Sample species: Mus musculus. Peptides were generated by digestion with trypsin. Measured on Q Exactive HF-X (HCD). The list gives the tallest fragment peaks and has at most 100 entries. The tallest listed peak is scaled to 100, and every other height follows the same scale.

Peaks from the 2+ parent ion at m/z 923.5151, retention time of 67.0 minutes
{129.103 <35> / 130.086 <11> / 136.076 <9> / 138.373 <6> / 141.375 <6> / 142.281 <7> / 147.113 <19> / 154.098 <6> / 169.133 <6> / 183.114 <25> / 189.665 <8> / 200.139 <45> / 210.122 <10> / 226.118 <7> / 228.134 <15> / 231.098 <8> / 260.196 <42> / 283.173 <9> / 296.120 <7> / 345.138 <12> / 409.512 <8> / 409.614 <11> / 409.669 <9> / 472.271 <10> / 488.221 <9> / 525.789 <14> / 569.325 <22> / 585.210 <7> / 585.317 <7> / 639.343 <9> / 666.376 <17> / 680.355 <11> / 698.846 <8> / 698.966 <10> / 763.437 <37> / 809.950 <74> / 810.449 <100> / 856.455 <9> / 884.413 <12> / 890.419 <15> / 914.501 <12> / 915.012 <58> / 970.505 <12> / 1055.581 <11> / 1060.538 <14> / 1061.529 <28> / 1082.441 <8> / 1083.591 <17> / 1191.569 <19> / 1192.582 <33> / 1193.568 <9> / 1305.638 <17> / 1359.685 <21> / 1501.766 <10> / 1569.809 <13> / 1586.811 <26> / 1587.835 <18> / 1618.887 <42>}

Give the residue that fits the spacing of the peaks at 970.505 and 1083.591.
The match is leucine or isoleucine (L/I): gap 113.086, residue mass 113.084.

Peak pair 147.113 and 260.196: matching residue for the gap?
The gap comes to 113.083. The residue that fits is leucine or isoleucine (L/I), residue mass 113.084.

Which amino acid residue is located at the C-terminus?
K (lysine).

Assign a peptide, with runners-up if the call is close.
1) QVPFNEVRLPPPPDIK | 99%

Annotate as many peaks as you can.
y1-18 = 129.10 | y1-17 = 130.09 | y1 = 147.11 | a2 = 200.14 | b2-18 = 210.12 | b2 = 228.13 | y2 = 260.20 | y4 = 472.27 | y5 = 569.33 | b11^2+ = 639.34 | y6 = 666.38 | y7 = 763.44 | y14^2+ = 809.95 | y14^2+ iso1 = 810.45 | precursor-18^2+ = 914.50 | precursor-17^2+ = 915.01 | b8 = 970.51 | b9 = 1083.59 | b14-17 = 1569.81 | b14 = 1586.81 | y14 = 1618.89

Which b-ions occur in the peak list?
b2, b8, b9, b11 and b14.